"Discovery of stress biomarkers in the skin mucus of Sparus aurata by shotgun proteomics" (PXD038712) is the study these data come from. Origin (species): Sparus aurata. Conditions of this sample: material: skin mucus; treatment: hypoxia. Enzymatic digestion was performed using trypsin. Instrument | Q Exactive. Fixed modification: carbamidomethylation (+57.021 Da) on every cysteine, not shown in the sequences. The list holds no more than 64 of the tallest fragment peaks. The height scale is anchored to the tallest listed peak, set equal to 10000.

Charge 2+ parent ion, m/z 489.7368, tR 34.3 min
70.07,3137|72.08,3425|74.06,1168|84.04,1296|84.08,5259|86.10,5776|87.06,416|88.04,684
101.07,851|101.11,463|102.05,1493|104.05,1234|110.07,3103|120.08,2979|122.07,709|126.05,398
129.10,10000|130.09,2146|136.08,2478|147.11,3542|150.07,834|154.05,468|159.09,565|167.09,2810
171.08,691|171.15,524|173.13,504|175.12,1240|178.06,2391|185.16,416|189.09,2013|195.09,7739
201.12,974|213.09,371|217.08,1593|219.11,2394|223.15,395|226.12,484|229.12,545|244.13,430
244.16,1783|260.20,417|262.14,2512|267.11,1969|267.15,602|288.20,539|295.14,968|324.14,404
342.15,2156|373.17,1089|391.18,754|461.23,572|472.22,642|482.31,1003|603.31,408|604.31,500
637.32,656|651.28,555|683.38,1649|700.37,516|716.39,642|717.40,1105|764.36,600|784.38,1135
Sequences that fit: {"GHFFVEDK": "very high, 99%"}
Calculated mass: 977.4607 Da; Bonds covered: 6 of 7; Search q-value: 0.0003; Protein match: PDZ and LIM domain 1 (elfin) (PDLIM1, A0A671XU00); Residues: 290-297; Protein's organism: Sparus aurata; Observed mass: 977.459 Da
Peak labels: 129.10 = y1-H2O, 195.09 = b2, 84.08 = imm. K-NH3, 147.11 = y1, 72.08 = imm. V, 110.07 = imm. H, 120.08 = imm. F, 167.09 = a2, 262.14 = y2, 342.15 = b3, 130.09 = y1-NH3, 102.05 = imm. E, 84.04 = imm. E-H2O, 784.38 = y6, 373.17 = y3-H2O, 391.18 = y3, 88.04 = imm. D, 637.32 = y5, 461.23 = y7²⁺, 101.11 = imm. K, 244.13 = y2-H2O, 324.14 = b3-H2O